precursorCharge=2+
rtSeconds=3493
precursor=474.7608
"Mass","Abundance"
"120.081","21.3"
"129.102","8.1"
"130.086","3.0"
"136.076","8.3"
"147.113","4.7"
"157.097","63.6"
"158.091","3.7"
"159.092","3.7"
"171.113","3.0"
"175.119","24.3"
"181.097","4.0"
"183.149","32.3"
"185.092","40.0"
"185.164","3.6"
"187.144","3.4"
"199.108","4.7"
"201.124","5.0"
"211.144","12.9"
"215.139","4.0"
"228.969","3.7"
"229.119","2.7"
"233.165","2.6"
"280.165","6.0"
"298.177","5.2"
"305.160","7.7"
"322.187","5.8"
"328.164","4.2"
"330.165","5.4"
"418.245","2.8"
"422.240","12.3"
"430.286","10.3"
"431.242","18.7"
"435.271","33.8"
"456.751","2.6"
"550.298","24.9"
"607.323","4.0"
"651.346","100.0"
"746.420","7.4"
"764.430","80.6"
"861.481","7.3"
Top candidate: SPLTDLFR
Reliability: confident
Could also be: n/a
Mods: none
Chemical formula: C43H69N11O13
Theoretical neutral mass: 947.5076 Da
Share of listed intensity explained: 88%
Bonds covered: 7 of 7
Residues whose order the peaks leave open: none
Ions assigned: 651.346 y_5, 764.430 y_6, 157.097 a_2, 185.092 b_2, 435.271 y_3, 183.149 internal PL-CO, 550.298 y_4, 175.119 y_1, 120.081 immonium F, 431.242 y_7++, 211.144 internal PL, 422.240 y_7-H2O++, 305.160 y_2-NH3, 746.420 y_6-H2O, 861.481 y_7, 280.165 b_3-H2O, 322.187 y_2, 330.165 internal LTD, 298.177 b_3, 201.124 internal DL-CO, 215.139 internal LT, 158.091 y_1-NH3, 187.144 internal LT-CO, 418.245 y_3-NH3, 229.119 internal DL

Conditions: Sample conditions: organism: Metallosphaera javensis and Candidatus Micrarchaeota ARM-1; material: whole cells; treatment: co-culture with symbiont ARM-1. Digestion: trypsin. Spectra were recorded on Orbitrap Exploris 480 using HCD fragmentation.